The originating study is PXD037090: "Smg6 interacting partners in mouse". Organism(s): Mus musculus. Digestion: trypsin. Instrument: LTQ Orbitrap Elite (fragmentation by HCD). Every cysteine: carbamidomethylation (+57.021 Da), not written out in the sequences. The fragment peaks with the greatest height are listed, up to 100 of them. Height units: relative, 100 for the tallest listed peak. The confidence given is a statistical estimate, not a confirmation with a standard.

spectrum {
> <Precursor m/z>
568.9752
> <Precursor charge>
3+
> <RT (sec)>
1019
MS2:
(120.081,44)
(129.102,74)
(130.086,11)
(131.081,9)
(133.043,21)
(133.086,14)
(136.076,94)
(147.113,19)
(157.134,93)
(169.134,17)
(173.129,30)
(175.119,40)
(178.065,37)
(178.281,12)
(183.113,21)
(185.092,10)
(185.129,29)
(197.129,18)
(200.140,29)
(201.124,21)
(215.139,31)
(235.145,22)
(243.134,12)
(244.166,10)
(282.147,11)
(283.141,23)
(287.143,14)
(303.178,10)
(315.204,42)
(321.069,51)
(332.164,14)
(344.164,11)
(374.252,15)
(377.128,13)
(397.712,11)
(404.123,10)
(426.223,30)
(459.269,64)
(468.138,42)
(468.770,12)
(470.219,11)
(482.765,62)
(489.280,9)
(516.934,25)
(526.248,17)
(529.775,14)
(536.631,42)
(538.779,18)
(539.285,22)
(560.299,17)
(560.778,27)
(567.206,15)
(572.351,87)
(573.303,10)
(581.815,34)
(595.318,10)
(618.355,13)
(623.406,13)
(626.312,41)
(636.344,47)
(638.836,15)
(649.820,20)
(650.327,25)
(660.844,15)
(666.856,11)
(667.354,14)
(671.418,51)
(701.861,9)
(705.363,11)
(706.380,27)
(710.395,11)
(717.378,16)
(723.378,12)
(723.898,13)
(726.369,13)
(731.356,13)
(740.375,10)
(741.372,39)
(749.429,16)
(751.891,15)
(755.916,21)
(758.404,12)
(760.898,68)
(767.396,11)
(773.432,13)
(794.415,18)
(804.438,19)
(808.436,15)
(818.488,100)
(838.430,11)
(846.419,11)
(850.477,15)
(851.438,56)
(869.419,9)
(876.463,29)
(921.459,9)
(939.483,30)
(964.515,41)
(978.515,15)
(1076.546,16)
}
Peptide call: ALSLMLHTADISHPAK
ID confidence: confident
Theoretical neutral mass: 1703.9029 Da | Intensity explained: 24% | Protein: Dual specificity calcium/calmodulin-dependent 3',5'-cyclic nucleotide phosphodiesterase 1C (Pde1c, Q64338) | Protein's organism: Mus musculus | Order taken from the database: A1-L2, D10-I11, S12-H13, P14-A15
Peak identities:
157.134	a2
129.102	y1-H2O
760.898	y14++
315.204	y3
939.483	y9
185.129	b2
200.140	y2-H2O
539.285	y5
201.124	y2-NH3
147.113	y1
538.779	y10++
717.378	y13++
1076.546	y10
660.844	y12++
751.891	y14-H2O++
808.436	y15-H2O++
529.775	y10-H2O++
838.430	y8
767.396	y7
130.086	y1-NH3
595.318	y11++
244.166	a3